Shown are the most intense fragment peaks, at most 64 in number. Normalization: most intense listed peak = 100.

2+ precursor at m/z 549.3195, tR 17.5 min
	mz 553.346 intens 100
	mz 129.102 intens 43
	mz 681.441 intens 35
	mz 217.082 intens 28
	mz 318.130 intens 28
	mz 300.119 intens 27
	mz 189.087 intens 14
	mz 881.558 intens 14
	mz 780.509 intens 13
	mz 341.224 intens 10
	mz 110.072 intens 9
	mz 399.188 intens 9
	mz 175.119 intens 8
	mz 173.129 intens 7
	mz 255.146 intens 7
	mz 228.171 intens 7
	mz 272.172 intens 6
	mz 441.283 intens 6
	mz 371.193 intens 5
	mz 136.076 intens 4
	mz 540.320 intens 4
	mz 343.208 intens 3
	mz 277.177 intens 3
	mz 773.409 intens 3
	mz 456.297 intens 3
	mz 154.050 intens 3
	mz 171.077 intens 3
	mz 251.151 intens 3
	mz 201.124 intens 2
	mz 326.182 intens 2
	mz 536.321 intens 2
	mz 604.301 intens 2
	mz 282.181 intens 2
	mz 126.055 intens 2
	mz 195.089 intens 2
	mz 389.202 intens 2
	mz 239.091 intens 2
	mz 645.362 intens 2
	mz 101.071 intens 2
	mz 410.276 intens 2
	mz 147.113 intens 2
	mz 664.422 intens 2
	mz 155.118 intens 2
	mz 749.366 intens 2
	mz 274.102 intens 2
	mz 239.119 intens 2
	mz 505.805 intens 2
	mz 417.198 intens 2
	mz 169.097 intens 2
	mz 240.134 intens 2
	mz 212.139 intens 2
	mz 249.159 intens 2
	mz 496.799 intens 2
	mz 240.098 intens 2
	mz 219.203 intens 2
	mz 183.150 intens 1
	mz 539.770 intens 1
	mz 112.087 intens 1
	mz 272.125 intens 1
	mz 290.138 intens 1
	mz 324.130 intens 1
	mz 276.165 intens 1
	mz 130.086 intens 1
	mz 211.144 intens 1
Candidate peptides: {"SETVKPLAPR": "99%"}
PTMs: none
Formula: C48H84N14O15
Explained intensity: 76%
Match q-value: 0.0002
Observed mass: 1096.624 Da
Peak labels:
ion	m/z
y1	175.119
y2	272.172
y3	343.208
y4	456.297
y5	553.346
y5++	277.177
y6	681.441
y6++	341.224
y7	780.509
y8	881.558
y8++	441.283
y9++	505.805
b2	217.082
b3	318.130
b4	417.198
y2-NH3	255.146
y3-NH3	326.182
y5-NH3	536.321
y9-H2O++	496.799
b3-H2O	300.119
b4-H2O	399.188
a2	189.087
a3	290.138
a4	389.202
p-H2O++	540.320
internal AP	169.097
internal TV-CO	173.129
internal PL-CO	183.150
internal TV	201.124
internal PL	211.144
internal VK	228.171
internal PLA	282.181
internal KPLA	410.276
immonium R-NH3	112.087

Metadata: The digest was prepared with trypsin. Instrument of acquisition: Q Exactive.